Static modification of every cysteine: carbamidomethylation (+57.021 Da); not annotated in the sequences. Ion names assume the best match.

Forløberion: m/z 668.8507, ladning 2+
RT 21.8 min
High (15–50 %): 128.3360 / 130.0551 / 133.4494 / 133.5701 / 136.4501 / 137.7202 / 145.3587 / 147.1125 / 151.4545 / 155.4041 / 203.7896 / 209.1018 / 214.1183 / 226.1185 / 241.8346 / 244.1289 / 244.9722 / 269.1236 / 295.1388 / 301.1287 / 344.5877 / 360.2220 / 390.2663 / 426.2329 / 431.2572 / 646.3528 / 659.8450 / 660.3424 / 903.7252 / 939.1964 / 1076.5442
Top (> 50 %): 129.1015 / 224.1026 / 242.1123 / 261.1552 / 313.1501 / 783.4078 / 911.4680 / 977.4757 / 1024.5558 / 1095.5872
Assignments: y1-H2O 129.1015, y1 147.1125, a2 214.1183, b2-H2O 224.1026, b2 242.1123, y2-NH3 244.1289, y2 261.1552, b3-H2O 295.1388, b3 313.1501, y3 360.2220, b4 426.2329, y4 431.2572, y6 646.3528, p-H2O^2 659.8450, p-NH3^2 660.3424, y7 783.4078, y8 911.4680, b9 977.4757, y9 1024.5558, b10 1076.5442, y10 1095.5872
Candidate sequences:
- [Delta:H(2)C(2)]-NTALQHSQAVNK: 85%
Mods: an acetaldehyde adduct on the N-terminus
Theoretical neutral mass: 1335.6895 Da
Precursor error: -2.0 ppm
Matched intensity: 72%
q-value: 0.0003
Protein: LemA family protein (Fjoh_1891, A5FIP6)
Location: 27-38
Species: Flavobacterium johnsoniae
Order not fixed by the main ion series: N1-T2, S7-Q8

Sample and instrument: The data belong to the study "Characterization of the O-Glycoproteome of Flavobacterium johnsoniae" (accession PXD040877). This sample is of Flavobacterium johnsoniae UW101 origin. Sample conditions: strain: UW101; extract: SDS-PAGE gel bands, trypsin digest. Proteolytic enzyme: trypsin. Recorded on Orbitrap Fusion Lumos.